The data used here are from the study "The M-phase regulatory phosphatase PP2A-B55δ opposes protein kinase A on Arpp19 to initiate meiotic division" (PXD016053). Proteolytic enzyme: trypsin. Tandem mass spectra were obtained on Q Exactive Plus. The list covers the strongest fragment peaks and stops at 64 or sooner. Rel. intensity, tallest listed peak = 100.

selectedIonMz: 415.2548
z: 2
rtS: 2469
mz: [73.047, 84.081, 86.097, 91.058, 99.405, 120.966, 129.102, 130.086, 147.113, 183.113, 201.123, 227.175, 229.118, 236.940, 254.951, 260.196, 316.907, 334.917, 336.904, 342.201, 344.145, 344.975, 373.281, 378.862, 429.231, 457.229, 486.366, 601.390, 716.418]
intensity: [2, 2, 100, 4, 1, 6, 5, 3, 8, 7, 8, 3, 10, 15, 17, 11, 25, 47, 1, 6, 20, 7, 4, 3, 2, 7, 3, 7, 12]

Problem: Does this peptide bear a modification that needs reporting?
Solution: Negative.

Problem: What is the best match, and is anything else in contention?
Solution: {"LDDLLLK": "99%"}

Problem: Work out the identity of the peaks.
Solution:
m/z 86.097: L/I immonium
m/z 344.145: b3
m/z 716.418: y6
m/z 260.196: y2
m/z 229.118: b2
m/z 147.113: y1
m/z 201.123: a2
m/z 457.229: b4
m/z 601.390: y5
m/z 342.201: DLL internal
m/z 129.102: y1-H2O
m/z 373.281: y3
m/z 130.086: y1-NH3
m/z 486.366: y4
m/z 227.175: LL internal
m/z 84.081: K-NH3 immonium
m/z 429.231: a4